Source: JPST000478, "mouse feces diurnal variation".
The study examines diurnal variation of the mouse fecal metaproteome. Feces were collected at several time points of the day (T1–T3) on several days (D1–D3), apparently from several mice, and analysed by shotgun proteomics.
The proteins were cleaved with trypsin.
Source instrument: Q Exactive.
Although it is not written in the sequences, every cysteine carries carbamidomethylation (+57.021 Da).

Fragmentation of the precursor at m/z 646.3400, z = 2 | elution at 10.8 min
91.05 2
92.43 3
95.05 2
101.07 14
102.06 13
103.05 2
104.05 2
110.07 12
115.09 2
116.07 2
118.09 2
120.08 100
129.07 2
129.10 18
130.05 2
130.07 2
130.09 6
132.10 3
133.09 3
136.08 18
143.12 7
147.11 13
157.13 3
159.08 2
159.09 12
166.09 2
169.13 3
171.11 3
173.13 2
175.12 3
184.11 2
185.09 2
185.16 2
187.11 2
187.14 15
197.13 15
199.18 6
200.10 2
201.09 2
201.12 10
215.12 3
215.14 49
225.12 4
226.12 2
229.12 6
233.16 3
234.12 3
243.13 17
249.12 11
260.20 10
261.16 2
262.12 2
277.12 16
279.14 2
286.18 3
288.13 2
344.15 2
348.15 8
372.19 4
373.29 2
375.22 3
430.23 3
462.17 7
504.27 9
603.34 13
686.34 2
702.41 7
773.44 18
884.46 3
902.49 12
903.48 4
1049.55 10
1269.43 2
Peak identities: 147.11 y1 +K, 260.20 y2 +L, 375.22 y3 +D, 504.27 y4 +E, 603.34 y5 +V, 702.41 y6 +V, 773.44 y7 +A, 902.49 y8 +E, 1049.55 y9 +F, 243.13 b2 +EL, 129.10 y1-18, 130.09 y1-17, 884.46 y8-18, 225.12 b2-18, 372.19 b3-18, 102.06 a1, 215.14 a2, 143.12 int. AV-28, 171.11 int. AV, 201.09 int. EA, 201.12 int. VE-28, 229.12 int. VE, 233.16 int. LF-28, 249.12 int. FE-28, 261.16 int. LF, 277.12 int. FE, 344.15 int. VED, 348.15 int. FEA, 120.08 imm(F)
Call: ELFEAVVEDLK
Match confidence: 90%
Not ruled out: nothing close
Formula: C59H94N12O20 | Mass error: -4.1 ppm | Bond coverage: 9 of 10 | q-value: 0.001 | Observed mass: 1290.665 Da